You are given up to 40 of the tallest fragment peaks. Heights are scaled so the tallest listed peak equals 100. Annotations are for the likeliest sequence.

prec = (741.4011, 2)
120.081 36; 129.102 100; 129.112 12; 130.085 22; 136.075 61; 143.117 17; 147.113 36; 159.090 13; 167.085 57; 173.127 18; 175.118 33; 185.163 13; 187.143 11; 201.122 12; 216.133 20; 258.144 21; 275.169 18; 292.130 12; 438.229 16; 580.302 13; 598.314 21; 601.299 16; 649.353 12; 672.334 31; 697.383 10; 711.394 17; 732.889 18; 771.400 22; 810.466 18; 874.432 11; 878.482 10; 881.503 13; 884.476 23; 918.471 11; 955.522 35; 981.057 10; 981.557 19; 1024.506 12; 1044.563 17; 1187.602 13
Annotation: 147.113: y1 +K | 275.169: y2 +Q | 438.229: y3 +Y | 601.299: y4 +Y | 672.334: y5 +A | 771.400: y6 +V | 884.476: y7 +L | 955.522: y8 +A | 598.314: b6 | 711.394: b7 +L | 810.466: b8 +V | 881.503: b9 +A | 1044.563: b10 +Y | 129.102: y1-H2O | 130.085: y1-NH3 | 258.144: y2-NH3 | 580.302: b6-H2O | 732.889: p-NH3++ | 173.127: SI-CO internal | 201.122: SI internal | 216.133: SK internal | 136.075: immonium Y
Ranked matches: {"[Gln->pyro-Glu]-QSISKALVAYYQK": "almost certain, 99%"}
Mass error: -3.3 ppm
Matched intensity: 65%
Cleavages seen: 8 of 12
Protein match: Small ribosomal subunit protein uS9 (RPS16, P62249)
Protein positions: 86-98
Precursor neutral mass: 1480.788 Da

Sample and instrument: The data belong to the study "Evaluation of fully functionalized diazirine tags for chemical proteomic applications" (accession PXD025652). The sample originates from Homo sapiens. enzyme=trypsin. Run on Orbitrap Fusion Lumos, fragmented with HCD.